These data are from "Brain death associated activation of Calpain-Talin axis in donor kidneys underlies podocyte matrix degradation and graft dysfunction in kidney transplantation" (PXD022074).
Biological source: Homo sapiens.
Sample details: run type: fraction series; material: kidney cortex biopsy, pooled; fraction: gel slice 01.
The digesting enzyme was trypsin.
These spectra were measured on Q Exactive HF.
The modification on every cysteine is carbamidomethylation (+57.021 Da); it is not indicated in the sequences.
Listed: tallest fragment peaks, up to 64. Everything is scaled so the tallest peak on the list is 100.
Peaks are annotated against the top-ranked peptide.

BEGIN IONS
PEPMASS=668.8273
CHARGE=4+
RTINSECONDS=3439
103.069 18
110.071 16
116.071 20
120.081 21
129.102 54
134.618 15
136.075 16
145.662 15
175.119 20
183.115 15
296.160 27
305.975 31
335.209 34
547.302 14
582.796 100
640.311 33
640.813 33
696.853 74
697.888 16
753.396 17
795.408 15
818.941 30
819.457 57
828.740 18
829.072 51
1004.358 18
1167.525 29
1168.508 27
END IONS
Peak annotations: 175.119 y1, 335.209 y6²⁺, 582.796 y11²⁺, 640.311 y12²⁺, 696.853 y13²⁺, 753.396 y14²⁺, 828.740 y22³⁺, 110.071 imm H, 120.081 imm F, 640.813 y12²⁺ iso1, 829.072 y22³⁺ iso1
Peptide: STTCARDFVEILDGGHEDAPLRGR
Est. probability: 0.90
Modified residues: only the fixed ones
Chemical formula: C111H178N36O39S
Mass error: +1.1 ppm
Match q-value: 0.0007
Observed mass: 2671.280 Da
Order not shown by the fragments: S1-T2, T3-E10, G14-D18, A19-G23